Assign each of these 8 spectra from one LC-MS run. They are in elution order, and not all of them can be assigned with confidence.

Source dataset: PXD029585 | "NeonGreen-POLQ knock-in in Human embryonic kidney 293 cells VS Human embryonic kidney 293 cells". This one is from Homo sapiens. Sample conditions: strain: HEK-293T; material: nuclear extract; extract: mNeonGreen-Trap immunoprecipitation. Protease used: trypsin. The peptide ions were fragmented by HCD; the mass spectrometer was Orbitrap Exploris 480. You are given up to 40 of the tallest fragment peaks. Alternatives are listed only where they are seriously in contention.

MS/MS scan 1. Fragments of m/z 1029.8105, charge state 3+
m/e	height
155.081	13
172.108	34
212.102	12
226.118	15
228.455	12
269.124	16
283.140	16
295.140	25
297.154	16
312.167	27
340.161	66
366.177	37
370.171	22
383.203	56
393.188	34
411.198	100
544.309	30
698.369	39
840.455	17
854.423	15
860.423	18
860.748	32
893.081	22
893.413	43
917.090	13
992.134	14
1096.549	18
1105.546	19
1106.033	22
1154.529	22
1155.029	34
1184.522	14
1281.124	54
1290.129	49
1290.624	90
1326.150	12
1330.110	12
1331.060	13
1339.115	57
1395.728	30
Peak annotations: 155.081 [GP internal], 212.102 [b3], 226.118 [PGA internal], 269.124 [b4], 283.140 [GPGA internal], 297.154 [PGAA internal], 312.167 [a5], 340.161 [b5], 370.171 [PGGAS internal], 383.203 [a6], 393.188 [b6-H2O], 411.198 [b6], 544.309 [y6], 698.369 [y16++], 840.455 [y10], 1105.546 [y26-H3PO4++], 1154.529 [y26++], 1155.029 [y26++ isotope], 1290.129 [y31-H3PO4++], 1290.624 [y31-H3PO4++ isotope], 1330.110 [y31-H2O++], 1339.115 [y31++], 1395.728 [y16]
Interpretation: GGPGAAPGGASPASSSSAASS(+79.97)PSSGRAPGAAPSAAAK (0.25); alternatively GGPGAAPGGASPASSSSAAS(+79.97)SPSSGRAPGAAPSAAAK (0.05); alternatively GGPGAAPGGASPASSSS(+79.97)AASSPSSGRAPGAAPSAAAK (0.05); alternatively GGPGAAPGGASPAS(+79.97)SSSAASSPSSGRAPGAAPSAAAK (0.05)
Same sequence; the site is what is uncertain.

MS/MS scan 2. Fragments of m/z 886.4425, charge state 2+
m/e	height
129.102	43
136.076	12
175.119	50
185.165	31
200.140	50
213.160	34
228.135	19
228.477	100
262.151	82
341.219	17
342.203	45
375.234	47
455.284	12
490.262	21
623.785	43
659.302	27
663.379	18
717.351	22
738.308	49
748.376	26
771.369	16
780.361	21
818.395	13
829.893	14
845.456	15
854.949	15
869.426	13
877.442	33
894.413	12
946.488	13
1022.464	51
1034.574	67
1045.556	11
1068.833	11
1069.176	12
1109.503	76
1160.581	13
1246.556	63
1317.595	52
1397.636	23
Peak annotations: 175.119 [y1], 185.165 [a2], 213.160 [b2], 262.151 [y2], 342.203 [b3], 375.234 [y3], 455.284 [b4], 490.262 [y4], 623.785 [y11++], 659.302 [y12++], 663.379 [b6], 738.308 [y6], 771.369 [y14-H2O++], 780.361 [y14++], 829.893 [y15++], 877.442 [prec-H2O++], 894.413 [y7], 1022.464 [y9], 1034.574 [b10], 1109.503 [y10], 1246.556 [y11], 1317.595 [y12], 1397.636 [b13]
Interpretation: IVELAHSGARPC(+47.98)DISR (0.85)
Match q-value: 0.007; From protein: Paired box protein Pax-6 (PAX6, P26367)

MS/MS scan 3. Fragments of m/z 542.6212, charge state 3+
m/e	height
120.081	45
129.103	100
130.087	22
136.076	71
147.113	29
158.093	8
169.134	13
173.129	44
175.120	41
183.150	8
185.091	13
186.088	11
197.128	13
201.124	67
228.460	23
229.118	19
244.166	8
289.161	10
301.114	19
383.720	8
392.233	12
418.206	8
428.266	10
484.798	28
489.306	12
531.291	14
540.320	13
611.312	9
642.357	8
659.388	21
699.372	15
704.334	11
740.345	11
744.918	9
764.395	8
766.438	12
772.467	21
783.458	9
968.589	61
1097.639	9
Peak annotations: 158.093 [y1-NH3], 175.120 [y1], 201.124 [a2], 229.118 [b2], 289.161 [y2], 301.114 [N(+0.98)GQ internal], 418.206 [y3], 484.798 [y8++], 531.291 [y4], 540.320 [y9-H2O++], 642.357 [y5-NH3], 659.388 [y5], 699.372 [y12++], 772.467 [y6], 968.589 [y8], 1097.639 [y9]
Interpretation: VEN(+0.98)GQEPVIKLENR (0.95); alternatively VENGQ(+0.98)EPVIKLENR (0.05)
Same sequence; the site is what is uncertain.
From protein: Double-stranded RNA-specific adenosine deaminase (ADAR, P55265)

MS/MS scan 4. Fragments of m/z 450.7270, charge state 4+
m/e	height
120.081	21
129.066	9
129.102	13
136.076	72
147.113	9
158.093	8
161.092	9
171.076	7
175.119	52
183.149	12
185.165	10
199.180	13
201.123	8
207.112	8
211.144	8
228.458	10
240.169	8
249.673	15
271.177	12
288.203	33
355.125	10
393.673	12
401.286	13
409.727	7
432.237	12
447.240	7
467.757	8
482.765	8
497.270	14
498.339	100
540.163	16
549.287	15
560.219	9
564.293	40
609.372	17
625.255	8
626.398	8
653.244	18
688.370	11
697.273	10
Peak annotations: -
Interpretation: unknown

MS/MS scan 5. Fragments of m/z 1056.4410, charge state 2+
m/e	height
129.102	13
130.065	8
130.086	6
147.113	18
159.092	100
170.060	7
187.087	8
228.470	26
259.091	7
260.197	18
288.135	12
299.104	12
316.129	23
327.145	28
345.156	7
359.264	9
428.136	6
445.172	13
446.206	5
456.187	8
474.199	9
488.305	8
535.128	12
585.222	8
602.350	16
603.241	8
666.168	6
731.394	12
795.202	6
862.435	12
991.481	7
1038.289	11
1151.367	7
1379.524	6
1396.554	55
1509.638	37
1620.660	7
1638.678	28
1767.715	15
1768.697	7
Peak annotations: 129.102 [y1-H2O], 130.086 [y1-NH3], 147.113 [y1], 159.092 [immonium W], 259.091 [EE internal], 260.197 [y2], 288.135 [TW internal], 316.129 [WE internal], 327.145 [b3-H2O], 345.156 [b3], 359.264 [y3], 445.172 [WEE internal], 446.206 [a4], 456.187 [b4-H2O], 474.199 [b4], 488.305 [y4], 602.350 [y5], 603.241 [b5], 731.394 [y6], 1379.524 [y12-NH3], 1396.554 [y12], 1509.638 [y13], 1620.660 [y14-H2O], 1638.678 [y14], 1767.715 [y15]
Interpretation: GTWEELCNS(-18.01)CEM(+15.99)ENEVLK (0.45); alternatively GTWEELCNSCE(-18.01)M(+15.99)ENEVLK (0.35)
Same sequence; the site is what is uncertain.
From protein: Fatty acid CoA ligase Acsl3 (ACSL3, O95573)

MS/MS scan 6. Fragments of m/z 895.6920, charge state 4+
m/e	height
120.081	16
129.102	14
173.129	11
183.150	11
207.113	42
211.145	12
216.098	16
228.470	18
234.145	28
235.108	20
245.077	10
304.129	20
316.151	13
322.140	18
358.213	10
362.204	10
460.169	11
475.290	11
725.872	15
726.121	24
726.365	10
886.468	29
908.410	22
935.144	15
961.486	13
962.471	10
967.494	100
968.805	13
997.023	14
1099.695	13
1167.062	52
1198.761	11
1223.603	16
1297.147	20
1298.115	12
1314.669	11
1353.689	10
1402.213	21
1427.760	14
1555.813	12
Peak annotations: 120.081 [immonium F], 129.102 [y1-H2O], 183.150 [PL-CO internal], 207.113 [a2], 211.145 [PL internal], 234.145 [y2], 235.108 [b2], 245.077 [DE internal], 304.129 [b3-H2O], 316.151 [SLD internal], 322.140 [b3], 358.213 [PLF internal], 908.410 [y8], 935.144 [y25+++], 967.494 [y26+++], 1167.062 [y21++], 1223.603 [y22++], 1297.147 [y23++], 1353.689 [y24++], 1402.213 [y25++]
Interpretation: SFSLDEPPLFIPDNIATIRREGSDHSSSFESK selected as M+1 (0.90)
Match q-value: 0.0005; From protein: PHD finger protein 3 (PHF3, Q92576)

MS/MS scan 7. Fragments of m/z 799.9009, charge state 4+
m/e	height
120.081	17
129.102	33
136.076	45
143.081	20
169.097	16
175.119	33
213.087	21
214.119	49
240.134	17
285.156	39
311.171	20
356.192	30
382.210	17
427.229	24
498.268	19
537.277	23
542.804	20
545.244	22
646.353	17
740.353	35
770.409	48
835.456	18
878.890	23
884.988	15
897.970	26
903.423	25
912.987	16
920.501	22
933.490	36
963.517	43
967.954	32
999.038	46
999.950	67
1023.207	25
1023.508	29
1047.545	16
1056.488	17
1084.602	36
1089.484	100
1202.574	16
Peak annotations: 120.081 [immonium F], 129.102 [y1-H2O], 136.076 [immonium Y], 213.087 [b2-NH3], 542.804 [y10++], 646.353 [y6], 878.890 [b14++], 999.950 [b16++], 1056.488 [b17++], 1084.602 [y10]
Interpretation: QTM(+15.99)ERERQQFEGYGLEIPDILNASNLK selected as M+1 (0.60)

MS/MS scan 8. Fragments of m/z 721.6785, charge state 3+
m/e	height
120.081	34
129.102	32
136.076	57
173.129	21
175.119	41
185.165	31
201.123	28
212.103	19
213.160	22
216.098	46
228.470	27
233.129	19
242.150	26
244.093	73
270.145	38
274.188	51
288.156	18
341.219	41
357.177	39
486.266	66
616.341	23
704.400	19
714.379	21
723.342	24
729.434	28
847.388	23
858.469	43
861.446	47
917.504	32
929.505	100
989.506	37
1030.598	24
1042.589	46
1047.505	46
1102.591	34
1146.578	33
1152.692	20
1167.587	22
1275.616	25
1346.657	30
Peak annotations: 175.119 [y1], 216.098 [a2], 244.093 [b2], 357.177 [b3], 847.388 [y15++], 929.505 [y8-NH3]
Interpretation: NELLS(-18.01)M(+15.99)EAEVCEKIGCLQR (0.10); alternatively NELLSM(+15.99)E(-18.01)AEVCEKIGCLQR (0.10); alternatively NELLSM(+15.99)EAE(-18.01)VCEKIGCLQR (0.10); alternatively NELLSM(+15.99)EAEVCE(-18.01)KIGCLQR (0.10)
Same sequence; the site is what is uncertain.